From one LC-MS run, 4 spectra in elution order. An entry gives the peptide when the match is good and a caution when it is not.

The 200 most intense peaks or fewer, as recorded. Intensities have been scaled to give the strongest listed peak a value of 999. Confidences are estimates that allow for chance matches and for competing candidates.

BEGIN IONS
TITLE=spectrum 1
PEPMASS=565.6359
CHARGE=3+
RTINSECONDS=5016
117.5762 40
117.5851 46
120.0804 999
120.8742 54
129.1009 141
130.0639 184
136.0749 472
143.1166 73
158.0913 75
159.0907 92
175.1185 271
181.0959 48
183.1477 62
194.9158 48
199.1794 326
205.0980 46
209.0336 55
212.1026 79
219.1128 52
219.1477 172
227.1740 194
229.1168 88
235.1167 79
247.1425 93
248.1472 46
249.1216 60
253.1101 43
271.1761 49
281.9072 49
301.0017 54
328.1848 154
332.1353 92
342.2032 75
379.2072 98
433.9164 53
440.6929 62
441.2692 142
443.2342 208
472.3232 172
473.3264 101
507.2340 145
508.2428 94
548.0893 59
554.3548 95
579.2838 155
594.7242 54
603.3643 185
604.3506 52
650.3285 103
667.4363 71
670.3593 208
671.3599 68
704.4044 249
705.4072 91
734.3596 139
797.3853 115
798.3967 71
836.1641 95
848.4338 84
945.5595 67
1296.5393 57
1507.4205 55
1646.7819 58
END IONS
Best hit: VFEAGTGSGALTMALLR picked at isotope +1
Confidence in the match: 90%
Explained intensity: 33%
Cleavages seen: 6 of 16
Source protein: tRNA (adenine(58)-N(1))-methyltransferase TrmI (trmI, A0A0K2G779)
Residues: 100-116
Identified fragments: imm. F 120.0804, y1-17 158.0913, y1 175.1185, a2 219.1477, b2 247.1425, y2-17 271.1761, y4 472.3232, y4 iso1 473.3264, y5 603.3643, y6 704.4044, y6 iso1 705.4072, y9 945.5595

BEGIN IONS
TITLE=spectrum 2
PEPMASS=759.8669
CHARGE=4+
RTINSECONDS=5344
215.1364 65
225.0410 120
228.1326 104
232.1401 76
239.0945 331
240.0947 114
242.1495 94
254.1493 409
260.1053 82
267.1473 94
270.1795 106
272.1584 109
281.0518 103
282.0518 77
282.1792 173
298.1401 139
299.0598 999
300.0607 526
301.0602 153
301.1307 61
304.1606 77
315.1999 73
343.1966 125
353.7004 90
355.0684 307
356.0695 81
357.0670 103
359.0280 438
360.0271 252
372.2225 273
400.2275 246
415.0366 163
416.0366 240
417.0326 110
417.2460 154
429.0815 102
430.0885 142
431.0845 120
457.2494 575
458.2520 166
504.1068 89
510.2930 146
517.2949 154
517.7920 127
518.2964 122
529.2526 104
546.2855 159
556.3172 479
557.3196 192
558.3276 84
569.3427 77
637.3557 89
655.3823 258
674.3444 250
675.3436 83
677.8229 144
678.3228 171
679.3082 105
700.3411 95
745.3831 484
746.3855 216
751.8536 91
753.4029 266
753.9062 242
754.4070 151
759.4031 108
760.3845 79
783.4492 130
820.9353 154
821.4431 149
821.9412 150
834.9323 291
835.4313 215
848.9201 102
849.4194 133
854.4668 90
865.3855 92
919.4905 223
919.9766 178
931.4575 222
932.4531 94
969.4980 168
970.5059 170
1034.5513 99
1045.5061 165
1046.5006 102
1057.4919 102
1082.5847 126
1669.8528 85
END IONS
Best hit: ATVAPAIQHGGHGMAPAEFFNWAQELER picked at isotope +1
Confidence in the match: 90%
Explained intensity: 24%
Cleavages seen: 12 of 27
Source protein: DUF255 domain-containing protein (NITMOv2_2100, A0A0K2GD45)
Residues: 1050-1077
Identified fragments: b3-18 254.1493, int. GMA 260.1053, b3 272.1584, int. PAI 282.1792, int. PAE 298.1401, y2 304.1606, a4 315.1999, b4 343.1966, y3 417.2460, y4-17 529.2526, y4 546.2855, y5 674.3444, y5 iso1 675.3436, y17(3+) 678.3228, b15(2+) 700.3411, y6 745.3831, y6 iso1 746.3855, b18(2+) 848.9201, b18(2+) iso1 849.4194, y7 931.4575, y7 iso1 932.4531, y8 1045.5061, y8 iso1 1046.5006

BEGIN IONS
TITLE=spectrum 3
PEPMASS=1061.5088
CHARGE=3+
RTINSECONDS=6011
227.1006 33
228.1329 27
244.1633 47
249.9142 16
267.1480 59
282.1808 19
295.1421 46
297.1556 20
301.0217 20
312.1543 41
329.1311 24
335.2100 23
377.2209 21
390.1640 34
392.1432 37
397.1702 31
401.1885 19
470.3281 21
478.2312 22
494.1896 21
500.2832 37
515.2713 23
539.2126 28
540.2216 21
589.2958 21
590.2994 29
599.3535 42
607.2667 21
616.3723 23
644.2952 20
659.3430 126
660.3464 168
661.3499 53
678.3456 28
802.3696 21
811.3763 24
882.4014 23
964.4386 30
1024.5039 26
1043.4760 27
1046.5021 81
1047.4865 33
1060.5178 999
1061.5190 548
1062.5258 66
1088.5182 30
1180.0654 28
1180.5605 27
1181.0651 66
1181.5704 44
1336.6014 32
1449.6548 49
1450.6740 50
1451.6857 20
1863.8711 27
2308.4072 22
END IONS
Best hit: FFEDLGIPSPDVSLDVGSGSHAFQTAEVMK picked at isotope +2
Confidence in the match: 90%
Explained intensity: 23%
Cleavages seen: 8 of 29
Source protein: UDP-N-acetylglucosamine 2-epimerase-like protein (NITMOv2_3399, A0A0K2GFR0)
Residues: 48-77
Identified fragments: a2 267.1480, b2 295.1421, int. PDV 312.1543, y3 377.2209, int. FED 392.1432, int. PSPD 397.1702, b4 539.2126, y12-18(2+) 644.2952, y6-18 660.3464, y6-18 iso1 661.3499, y6 678.3456, y9 1024.5039, y23(2+) 1180.0654, y23(2+) iso1 1180.5605, y23(2+) iso2 1181.0651, y23(2+) iso3 1181.5704, y14 1449.6548, y18 1863.8711

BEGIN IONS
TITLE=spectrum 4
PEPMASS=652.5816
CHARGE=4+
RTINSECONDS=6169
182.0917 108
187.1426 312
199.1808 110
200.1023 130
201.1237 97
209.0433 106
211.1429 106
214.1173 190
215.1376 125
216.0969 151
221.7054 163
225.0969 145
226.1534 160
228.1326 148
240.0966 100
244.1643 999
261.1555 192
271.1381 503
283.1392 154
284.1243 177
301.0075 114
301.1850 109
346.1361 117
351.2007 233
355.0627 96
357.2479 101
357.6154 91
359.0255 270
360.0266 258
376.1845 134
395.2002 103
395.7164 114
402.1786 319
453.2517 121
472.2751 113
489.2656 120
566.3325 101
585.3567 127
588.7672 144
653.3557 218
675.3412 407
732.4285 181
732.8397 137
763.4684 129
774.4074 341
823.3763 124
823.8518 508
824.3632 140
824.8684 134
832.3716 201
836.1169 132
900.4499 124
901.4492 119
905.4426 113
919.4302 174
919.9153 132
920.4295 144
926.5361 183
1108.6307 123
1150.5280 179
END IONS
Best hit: QATIGISHFAQDALGDIVFLDLPK + a calcium ion in place of two protons (+37.947 Da) (site open)
Confidence in the match: 40%
Identified fragments: b2-18 182.0917, b2 200.1023, y2-18 226.1534, y2 244.1643, b3-18 283.1392, b3-17 284.1243, y3 357.2479, int. FLD 376.1845, int. GISH 395.2002, b8-18(2+) 395.7164, b5-18 453.2517, y4 472.2751, int. FLDL 489.2656, b6-18 566.3325, y5 585.3567, y6 732.4285, b16-18(2+) 823.3763, b16-17(2+) 823.8518, b16(2+) 832.3716, y16(2+) 900.4499

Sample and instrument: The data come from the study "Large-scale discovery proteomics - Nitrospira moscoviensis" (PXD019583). The sample analysed here came from Nitrospira moscoviensis. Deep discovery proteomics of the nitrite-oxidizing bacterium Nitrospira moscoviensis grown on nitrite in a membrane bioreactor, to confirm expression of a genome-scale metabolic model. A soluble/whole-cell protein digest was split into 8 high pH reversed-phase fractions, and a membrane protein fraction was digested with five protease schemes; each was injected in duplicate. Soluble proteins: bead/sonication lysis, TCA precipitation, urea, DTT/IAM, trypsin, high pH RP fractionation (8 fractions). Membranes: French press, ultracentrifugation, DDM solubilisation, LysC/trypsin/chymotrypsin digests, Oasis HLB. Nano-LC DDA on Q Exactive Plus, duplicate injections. Proteins were subjected to digestion with trypsin.